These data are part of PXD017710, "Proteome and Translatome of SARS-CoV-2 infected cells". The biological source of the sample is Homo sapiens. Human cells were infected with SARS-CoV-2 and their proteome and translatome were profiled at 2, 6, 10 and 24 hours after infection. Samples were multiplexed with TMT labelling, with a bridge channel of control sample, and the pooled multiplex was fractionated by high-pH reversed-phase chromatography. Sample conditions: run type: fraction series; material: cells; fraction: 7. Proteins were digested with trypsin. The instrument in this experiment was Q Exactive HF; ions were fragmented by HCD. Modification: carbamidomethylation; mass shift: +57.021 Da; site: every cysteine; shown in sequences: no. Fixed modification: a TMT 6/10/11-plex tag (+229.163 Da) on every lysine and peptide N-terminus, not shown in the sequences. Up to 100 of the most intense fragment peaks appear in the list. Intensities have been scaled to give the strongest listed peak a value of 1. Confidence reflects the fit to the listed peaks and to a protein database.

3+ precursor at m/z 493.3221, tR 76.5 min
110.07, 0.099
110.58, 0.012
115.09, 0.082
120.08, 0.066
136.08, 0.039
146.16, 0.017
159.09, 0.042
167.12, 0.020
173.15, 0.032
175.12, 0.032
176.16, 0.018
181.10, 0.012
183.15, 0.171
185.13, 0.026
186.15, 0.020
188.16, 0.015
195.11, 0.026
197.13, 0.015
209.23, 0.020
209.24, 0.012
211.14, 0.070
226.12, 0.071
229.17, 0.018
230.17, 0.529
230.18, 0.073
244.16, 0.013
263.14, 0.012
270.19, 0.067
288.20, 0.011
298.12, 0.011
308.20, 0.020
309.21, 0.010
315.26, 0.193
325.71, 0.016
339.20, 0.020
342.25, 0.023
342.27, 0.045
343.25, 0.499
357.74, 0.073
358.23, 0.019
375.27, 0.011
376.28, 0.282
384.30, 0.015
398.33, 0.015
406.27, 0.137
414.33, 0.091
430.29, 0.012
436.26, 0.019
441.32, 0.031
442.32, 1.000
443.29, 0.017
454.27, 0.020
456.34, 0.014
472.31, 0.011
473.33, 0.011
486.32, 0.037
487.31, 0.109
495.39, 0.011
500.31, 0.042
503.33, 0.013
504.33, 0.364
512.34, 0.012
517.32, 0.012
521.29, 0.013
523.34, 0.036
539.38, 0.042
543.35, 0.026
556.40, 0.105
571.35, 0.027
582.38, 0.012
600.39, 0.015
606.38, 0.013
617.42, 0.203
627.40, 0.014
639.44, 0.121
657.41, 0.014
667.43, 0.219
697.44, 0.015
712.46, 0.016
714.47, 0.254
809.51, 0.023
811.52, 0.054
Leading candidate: IVPQPPLQK
Estimated confidence: confident, 99%
Modified residues: only the fixed ones
Elemental formula: C64[13C]8H122N14[15N]2O16
Matched intensity: 77%
Bonds covered: 8 of 8
Source protein: Protein transport protein Sec24B (SEC24B, O95487)
Organism: Homo sapiens
Measured neutral mass: 1476.944 Da
Residues the ladder does not order: none
Peak annotations:
int PP-CO	167.12
int PL-CO	183.15
int PP	195.11
int VP	197.13
int PL	211.14
int PQ	226.12
tag ion	230.17
y2-NH3²⁺	244.16
int PPL	308.20
y3²⁺	309.21
a1	315.26
int PLQ	339.20
b1	343.25
y4²⁺	357.74
y1	376.28
y5²⁺	406.27
a2	414.33
int QPPL	436.26
b2	442.32
y2-H2O	486.32
y2-NH3	487.31
y2	504.33
b3	539.38
y3-NH3	600.39
y3	617.42
a4	639.44
b4	667.43
y4-NH3	697.44
y4	714.47
y5	811.52